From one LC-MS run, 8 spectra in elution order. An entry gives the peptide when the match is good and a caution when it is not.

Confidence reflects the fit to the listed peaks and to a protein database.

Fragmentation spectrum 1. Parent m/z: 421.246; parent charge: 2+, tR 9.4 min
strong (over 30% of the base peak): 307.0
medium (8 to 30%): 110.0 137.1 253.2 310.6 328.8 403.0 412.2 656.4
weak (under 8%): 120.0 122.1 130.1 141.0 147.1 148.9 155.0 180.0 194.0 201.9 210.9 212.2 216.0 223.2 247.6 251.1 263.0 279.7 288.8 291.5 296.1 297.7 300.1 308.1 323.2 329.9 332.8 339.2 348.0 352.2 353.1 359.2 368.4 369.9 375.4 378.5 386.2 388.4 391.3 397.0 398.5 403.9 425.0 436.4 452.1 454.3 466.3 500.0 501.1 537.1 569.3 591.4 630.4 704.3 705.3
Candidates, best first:
1. K[Label:13C(6)15N(2)]NHLEGK[Label:13C(6)15N(2)] | 99%
Monoisotopic mass: 840.4788 Da; Share of listed intensity explained: 46%; Bond coverage: 5 of 6; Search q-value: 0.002; Taxon: Homo sapiens; Residues whose order the peaks leave open: L4-E5
Peak labels:
* 110.0 = immonium H
* 137.1 = y1-H2O
* 155.0 = y1
* 212.2 = y2
* 223.2 = a2
* 251.1 = b2
* 307.0 = b5-H2O++
* 323.2 = y3-H2O
* 412.2 = precursor-H2O++
* 454.3 = y4
* 630.4 = b5
* 705.3 = y6

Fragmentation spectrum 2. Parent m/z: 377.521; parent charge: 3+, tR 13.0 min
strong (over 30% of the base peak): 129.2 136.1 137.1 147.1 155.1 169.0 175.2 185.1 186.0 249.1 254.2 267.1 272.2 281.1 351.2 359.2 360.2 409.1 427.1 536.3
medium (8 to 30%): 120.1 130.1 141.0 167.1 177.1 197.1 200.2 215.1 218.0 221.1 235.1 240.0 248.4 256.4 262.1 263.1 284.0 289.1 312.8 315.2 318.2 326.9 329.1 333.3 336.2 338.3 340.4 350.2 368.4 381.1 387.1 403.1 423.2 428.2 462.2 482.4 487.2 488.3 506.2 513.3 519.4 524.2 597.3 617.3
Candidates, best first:
1. EHC[Carbamidomethyl]PAGQPVK[Label:13C(6)15N(2)] | 99%
Monoisotopic mass: 1129.5430 Da; Share of listed intensity explained: 33%; Bond coverage: 7 of 9; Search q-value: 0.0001; Taxon: Homo sapiens; Residues whose order the peaks leave open: E1-H2, G6-Q7
Peak labels:
* 137.1 = y1-H2O
* 155.1 = y1
* 249.1 = b2-H2O
* 254.2 = y2
* 267.1 = b2
* 351.2 = y3
* 409.1 = b3-H2O
* 427.1 = b3
* 428.2 = b3 isotope
* 462.2 = y4-NH3
* 524.2 = b4
* 536.3 = y5

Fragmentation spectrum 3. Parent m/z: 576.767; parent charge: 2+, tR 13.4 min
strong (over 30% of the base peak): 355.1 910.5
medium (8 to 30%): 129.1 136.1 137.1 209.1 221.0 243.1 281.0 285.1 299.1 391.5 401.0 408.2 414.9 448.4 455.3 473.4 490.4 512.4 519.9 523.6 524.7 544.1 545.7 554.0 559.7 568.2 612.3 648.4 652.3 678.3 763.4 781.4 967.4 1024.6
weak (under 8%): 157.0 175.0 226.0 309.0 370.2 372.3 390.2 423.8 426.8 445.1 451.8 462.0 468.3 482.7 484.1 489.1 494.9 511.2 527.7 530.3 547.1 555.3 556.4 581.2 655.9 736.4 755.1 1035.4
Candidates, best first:
1. [Carbamidomethyl]-ANFDKESER | 80%
Peak labels:
* 129.1 = b1
* 226.0 = b2-NH3
* 243.1 = b2
* 372.3 = b3-H2O
* 390.2 = b3
* 568.2 = precursor-H2O++
* 648.4 = y5
* 763.4 = y6
* 910.5 = y7
* 1024.6 = y8

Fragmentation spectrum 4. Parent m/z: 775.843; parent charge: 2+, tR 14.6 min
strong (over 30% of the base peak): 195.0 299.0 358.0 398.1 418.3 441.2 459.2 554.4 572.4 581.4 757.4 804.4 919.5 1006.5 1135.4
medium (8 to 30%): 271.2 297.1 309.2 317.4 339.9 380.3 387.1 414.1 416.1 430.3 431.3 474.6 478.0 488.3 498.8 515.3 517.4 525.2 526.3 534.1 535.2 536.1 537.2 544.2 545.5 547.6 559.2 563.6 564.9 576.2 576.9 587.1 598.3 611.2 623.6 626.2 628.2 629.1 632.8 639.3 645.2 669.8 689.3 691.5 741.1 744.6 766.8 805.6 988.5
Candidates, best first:
1. TGGTVESDGSTESTGR[Label:13C(6)15N(4)] | 90%
Monoisotopic mass: 1549.6731 Da; Share of listed intensity explained: 23%; Bond coverage: 5 of 15; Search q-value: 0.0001; Taxon: Homo sapiens; Residues whose order the peaks leave open: T1-V5, G9-E12, S13-R16
Peak labels:
* 416.1 = b5
* 430.3 = y4
* 431.3 = y4 isotope
* 766.8 = precursor-H2O++
* 804.4 = y8
* 919.5 = y9
* 988.5 = y10-H2O
* 1006.5 = y10
* 1135.4 = y11

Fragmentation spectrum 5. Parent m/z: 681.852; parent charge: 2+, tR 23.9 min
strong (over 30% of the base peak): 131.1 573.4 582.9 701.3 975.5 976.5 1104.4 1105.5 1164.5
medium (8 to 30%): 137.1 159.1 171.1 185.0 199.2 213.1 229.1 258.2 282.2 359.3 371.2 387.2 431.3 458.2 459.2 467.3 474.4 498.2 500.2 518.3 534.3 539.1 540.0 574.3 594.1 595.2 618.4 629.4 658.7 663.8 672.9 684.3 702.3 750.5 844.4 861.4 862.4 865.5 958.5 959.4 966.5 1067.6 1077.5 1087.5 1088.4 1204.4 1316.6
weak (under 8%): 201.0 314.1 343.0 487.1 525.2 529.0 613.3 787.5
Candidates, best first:
1. VVPTTDHIDTEK[Label:13C(6)15N(2)] | 99%
Monoisotopic mass: 1361.6918 Da; Share of listed intensity explained: 23%; Bond coverage: 5 of 11; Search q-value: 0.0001; Taxon: Homo sapiens; Residues whose order the peaks leave open: D6-I8, D9-K12
Peak labels:
* 137.1 = y1-H2O
* 171.1 = a2
* 199.2 = b2
* 498.2 = b5
* 500.2 = y4
* 525.2 = y9-H2O++
* 534.3 = y9++
* 582.9 = y10++
* 672.9 = precursor-H2O++
* 750.5 = y6 or b7
* 865.5 = y7
* 966.5 = y8
* 1067.6 = y9
* 1164.5 = y10

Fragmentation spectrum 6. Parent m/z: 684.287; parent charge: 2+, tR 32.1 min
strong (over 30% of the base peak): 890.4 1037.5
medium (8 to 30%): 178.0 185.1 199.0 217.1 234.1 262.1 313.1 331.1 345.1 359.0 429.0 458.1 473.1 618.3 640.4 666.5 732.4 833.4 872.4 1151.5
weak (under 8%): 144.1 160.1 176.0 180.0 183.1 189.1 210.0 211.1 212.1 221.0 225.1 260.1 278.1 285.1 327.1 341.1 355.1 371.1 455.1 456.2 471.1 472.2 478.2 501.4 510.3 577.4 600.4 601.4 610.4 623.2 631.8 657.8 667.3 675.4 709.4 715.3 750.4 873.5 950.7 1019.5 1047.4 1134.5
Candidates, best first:
1. DTNFGTNC[Carbamidomethyl]IC[Carbamidomethyl]R[Label:13C(6)15N(4)] | 99%
Monoisotopic mass: 1366.5633 Da; Share of listed intensity explained: 60%; Bond coverage: 9 of 10; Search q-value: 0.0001; Taxon: Homo sapiens; Residues whose order the peaks leave open: D1-T2
Peak labels:
* 185.1 = y1
* 189.1 = a2
* 199.0 = b2-H2O
* 217.1 = b2
* 313.1 = b3-H2O
* 327.1 = y2-H2O
* 331.1 = b3
* 345.1 = y2
* 458.1 = y3
* 478.2 = b4
* 601.4 = y4-NH3
* 618.3 = y4
* 675.4 = precursor-H2O++
* 715.3 = y5-NH3
* 732.4 = y5
* 750.4 = b7
* 833.4 = y6
* 872.4 = y7-H2O
* 873.5 = y7-H2O isotope
* 890.4 = y7
* 1019.5 = y8-H2O
* 1037.5 = y8
* 1134.5 = y9-NH3
* 1151.5 = y9

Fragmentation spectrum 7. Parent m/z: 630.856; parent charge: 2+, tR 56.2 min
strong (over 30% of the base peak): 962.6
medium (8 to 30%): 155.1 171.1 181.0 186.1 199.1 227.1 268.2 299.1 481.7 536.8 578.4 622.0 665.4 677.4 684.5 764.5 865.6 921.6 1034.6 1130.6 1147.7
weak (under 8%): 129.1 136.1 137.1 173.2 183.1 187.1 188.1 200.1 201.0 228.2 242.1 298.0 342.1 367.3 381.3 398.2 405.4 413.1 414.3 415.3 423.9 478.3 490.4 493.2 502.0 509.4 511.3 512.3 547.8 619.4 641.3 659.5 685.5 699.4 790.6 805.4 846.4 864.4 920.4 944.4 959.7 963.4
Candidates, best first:
1. IGQPTVSYFLK[Label:13C(6)15N(2)] | 99%
Monoisotopic mass: 1259.7005 Da; Share of listed intensity explained: 49%; Bond coverage: 10 of 10; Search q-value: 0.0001; Taxon: Homo sapiens; Residues whose order the peaks leave open: none
Peak labels:
* 136.1 = immonium Y
* 137.1 = y1-H2O
* 155.1 = y1
* 171.1 = b2
* 268.2 = y2
* 299.1 = b3
* 398.2 = y3-NH3
* 415.3 = y3
* 481.7 = y8++
* 578.4 = y4
* 622.0 = precursor-H2O++
* 665.4 = y5
* 764.5 = y6
* 846.4 = b8
* 865.6 = y7
* 962.6 = y8
* 963.4 = y8 isotope
* 1130.6 = y10-NH3
* 1147.7 = y10

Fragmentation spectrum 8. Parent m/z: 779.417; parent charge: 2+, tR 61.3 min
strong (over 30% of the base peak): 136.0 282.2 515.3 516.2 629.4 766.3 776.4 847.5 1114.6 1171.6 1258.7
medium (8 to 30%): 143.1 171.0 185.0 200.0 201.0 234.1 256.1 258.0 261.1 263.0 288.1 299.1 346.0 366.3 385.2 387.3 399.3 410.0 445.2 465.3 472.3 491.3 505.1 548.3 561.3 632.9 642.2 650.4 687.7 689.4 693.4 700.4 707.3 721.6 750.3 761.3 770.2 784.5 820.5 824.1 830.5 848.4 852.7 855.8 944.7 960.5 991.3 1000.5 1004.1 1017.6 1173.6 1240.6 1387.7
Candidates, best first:
1. VAESGPGLAFIAYPR[Label:13C(6)15N(4)] | 99%
Monoisotopic mass: 1556.8226 Da; Share of listed intensity explained: 50%; Bond coverage: 13 of 14; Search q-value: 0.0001; Residues whose order the peaks leave open: V1-A2
Peak labels:
* 136.0 = immonium Y
* 143.1 = a2
* 171.0 = b2
* 185.0 = y1
* 282.2 = y2
* 387.3 = b4
* 445.2 = y3
* 516.2 = y4
* 629.4 = y5
* 693.4 = b8-H2O
* 776.4 = y6
* 830.5 = y7-NH3
* 847.5 = y7
* 848.4 = y7 isotope
* 960.5 = y8
* 1000.5 = y9-NH3
* 1017.6 = y9
* 1114.6 = y10
* 1171.6 = y11
* 1240.6 = y12-H2O
* 1258.7 = y12
* 1387.7 = y13

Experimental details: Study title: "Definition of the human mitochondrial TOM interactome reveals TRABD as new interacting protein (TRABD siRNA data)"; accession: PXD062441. Sample from Homo sapiens. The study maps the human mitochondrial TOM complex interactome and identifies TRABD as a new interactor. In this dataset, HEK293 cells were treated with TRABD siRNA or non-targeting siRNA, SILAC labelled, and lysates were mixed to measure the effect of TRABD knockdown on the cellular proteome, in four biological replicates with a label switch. Recorded for this sample: strain: HEK293 Flp-In T-REx; material: whole cell lysate; medium: SILAC DMEM high glucose with 10% dialyzed FBS; time: 72 h after siRNA transfection; silac mix: TRABD siRNA versus non-targeting siRNA. Digestion of the proteins employed trypsin. How were the spectra acquired? On Orbitrap Ascend, using HCD. The fragment scans are low resolution (about ±0.5 m/z).